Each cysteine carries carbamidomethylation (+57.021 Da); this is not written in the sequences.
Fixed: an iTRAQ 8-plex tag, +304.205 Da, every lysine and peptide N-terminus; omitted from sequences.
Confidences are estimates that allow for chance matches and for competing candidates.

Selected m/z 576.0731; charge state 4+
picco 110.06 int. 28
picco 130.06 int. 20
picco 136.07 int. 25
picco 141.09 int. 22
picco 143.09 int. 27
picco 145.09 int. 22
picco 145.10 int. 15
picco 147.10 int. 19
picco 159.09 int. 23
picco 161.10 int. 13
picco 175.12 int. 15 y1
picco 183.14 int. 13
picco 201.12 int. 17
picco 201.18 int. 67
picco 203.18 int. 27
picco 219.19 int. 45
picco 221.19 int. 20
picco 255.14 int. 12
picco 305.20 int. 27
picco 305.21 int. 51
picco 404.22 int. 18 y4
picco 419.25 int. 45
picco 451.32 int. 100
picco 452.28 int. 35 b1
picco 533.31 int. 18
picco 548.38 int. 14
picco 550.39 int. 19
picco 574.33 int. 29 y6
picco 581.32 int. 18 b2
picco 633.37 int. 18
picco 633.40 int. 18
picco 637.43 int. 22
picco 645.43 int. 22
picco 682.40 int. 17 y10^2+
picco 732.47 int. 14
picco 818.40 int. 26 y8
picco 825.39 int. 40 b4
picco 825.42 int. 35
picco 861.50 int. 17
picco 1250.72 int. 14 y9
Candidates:
1. FEEDILKEDAVTAGR, probability 99%
PTMs: only the fixed ones
Theoretical neutral mass: 2300.2473 Da
Matched intensity: 20%
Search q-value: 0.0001
Source protein: Serine/threonine protein phosphatase 2A regulatory subunit (Ahy_A10g050527, A0A444X069)
Residues: 482-496
Observed mass: 2300.263 Da

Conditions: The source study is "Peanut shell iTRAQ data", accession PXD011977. Organism of origin: Arachis hypogaea. Conditions of this sample: run type: fraction series; material: shell; extract: high-pH reversed-phase peptide fraction; itraq channels: mixed treatment conditions. Protein cleavage by trypsin. Instrument: TripleTOF 5600.